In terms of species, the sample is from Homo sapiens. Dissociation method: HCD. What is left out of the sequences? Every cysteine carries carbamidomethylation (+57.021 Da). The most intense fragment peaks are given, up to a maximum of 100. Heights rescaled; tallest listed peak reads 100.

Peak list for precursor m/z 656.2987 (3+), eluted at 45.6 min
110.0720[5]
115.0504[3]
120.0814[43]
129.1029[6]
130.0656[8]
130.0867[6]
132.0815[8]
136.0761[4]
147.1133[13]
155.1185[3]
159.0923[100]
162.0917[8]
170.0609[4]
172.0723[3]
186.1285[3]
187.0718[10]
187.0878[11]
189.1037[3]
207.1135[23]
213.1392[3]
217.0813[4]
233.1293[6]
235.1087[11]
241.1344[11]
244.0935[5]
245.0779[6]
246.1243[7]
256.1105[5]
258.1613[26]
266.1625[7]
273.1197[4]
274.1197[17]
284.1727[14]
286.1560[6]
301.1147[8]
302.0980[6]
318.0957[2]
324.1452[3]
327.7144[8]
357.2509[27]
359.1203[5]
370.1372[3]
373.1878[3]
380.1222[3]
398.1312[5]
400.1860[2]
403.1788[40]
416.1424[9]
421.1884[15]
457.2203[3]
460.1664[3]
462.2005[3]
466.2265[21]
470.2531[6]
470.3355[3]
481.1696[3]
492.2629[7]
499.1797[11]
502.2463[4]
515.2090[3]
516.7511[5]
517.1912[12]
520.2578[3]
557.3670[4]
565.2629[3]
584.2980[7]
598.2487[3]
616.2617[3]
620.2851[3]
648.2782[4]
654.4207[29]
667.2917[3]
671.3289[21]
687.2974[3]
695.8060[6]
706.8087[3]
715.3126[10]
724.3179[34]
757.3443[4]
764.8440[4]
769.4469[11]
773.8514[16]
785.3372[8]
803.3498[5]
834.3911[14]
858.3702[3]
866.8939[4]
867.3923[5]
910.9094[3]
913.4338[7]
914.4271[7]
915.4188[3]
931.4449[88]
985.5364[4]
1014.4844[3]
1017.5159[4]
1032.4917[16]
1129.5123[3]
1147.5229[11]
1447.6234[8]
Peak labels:
Imm-H	110.0720
internal GG	115.0504
Imm-F	120.0814
y1-H2O	129.1029
y1-NH3	130.0867
Imm-Y	136.0761
y1	147.1133
Imm-W	159.0923
internal GGG	172.0723
internal GE	187.0718
a2	207.1135
internal DT	217.0813
b2	235.1087
internal GGE	244.0935
internal ED	245.0779
internal SW-CO	246.1243
internal SW-H2O	256.1105
internal WV-CO	258.1613
y2-H2O	266.1625
internal SW	274.1197
y2	284.1727
internal WV	286.1560
internal GGGE	301.1147
internal GED	302.0980
internal WH	324.1452
internal GGED	359.1203
internal SWV	373.1878
b3-H2O	403.1788
b3	421.1884
y7-H2O(2+)	457.2203
internal PYSN	462.2005
y7(2+)	466.2265
y3	470.2531
a4	492.2629
b4-H2O	502.2463
y8(2+)	516.7511
b4	520.2578
y9-H2O(2+)	565.2629
y4	584.2980
internal PYSNW	648.2782
y11(2+)	667.2917
y5	671.3289
y12-NH3(2+)	687.2974
y12(2+)	695.8060
y13-H2O(2+)	715.3126
y13(2+)	724.3179
y14-H2O(2+)	764.8440
y14(2+)	773.8514
internal PYSNWH	785.3372
y6	834.3911
y15(2+)	866.8939
y15(2+) iso1	867.3923
y7-H2O	913.4338
y7-NH3	914.4271
y7	931.4449
y8-H2O	1014.4844
y8	1032.4917
y9-H2O	1129.5123
y9	1147.5229
y13	1447.6234
Peptide: FSWVGGGEDTPYSNWHK, very high, 99%
PTMs: none
Molecular formula: C91H119N23O27
Theoretical neutral mass: 1965.8646 Da
Precursor error: +4.9 ppm
Cleavages seen: 14 of 16
Species: Homo sapiens
Measured neutral mass: 1965.874 Da
Residues the ladder does not order: F1-S2, G7-E8